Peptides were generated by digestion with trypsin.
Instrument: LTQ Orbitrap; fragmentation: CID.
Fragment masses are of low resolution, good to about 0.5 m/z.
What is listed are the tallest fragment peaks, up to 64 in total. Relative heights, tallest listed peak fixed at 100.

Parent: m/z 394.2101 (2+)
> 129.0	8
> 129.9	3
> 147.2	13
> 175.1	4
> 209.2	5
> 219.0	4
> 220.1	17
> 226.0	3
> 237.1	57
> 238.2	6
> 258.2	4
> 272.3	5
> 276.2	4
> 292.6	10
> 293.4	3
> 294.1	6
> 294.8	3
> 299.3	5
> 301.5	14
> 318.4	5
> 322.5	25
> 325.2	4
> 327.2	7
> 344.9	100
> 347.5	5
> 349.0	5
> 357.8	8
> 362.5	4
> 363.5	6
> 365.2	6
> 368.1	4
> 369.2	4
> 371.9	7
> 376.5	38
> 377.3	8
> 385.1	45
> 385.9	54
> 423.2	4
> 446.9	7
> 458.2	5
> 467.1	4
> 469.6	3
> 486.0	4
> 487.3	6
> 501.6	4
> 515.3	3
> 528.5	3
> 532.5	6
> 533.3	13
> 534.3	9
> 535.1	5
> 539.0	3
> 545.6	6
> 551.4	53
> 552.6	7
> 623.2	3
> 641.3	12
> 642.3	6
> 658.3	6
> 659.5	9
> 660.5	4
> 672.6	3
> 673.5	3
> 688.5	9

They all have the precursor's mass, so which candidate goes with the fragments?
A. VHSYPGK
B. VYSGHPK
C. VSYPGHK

Answer: A

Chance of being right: 0.95
Annotated peaks: y1 147.2; a2 209.2; b2 237.1; y3 301.5; y6^2+ 344.9; p-H2O^2+ 385.1; b4 487.3; y5-H2O 533.3; y5 551.4; y5 13C 552.6; b6 641.3; b6 13C 642.3; y6 688.5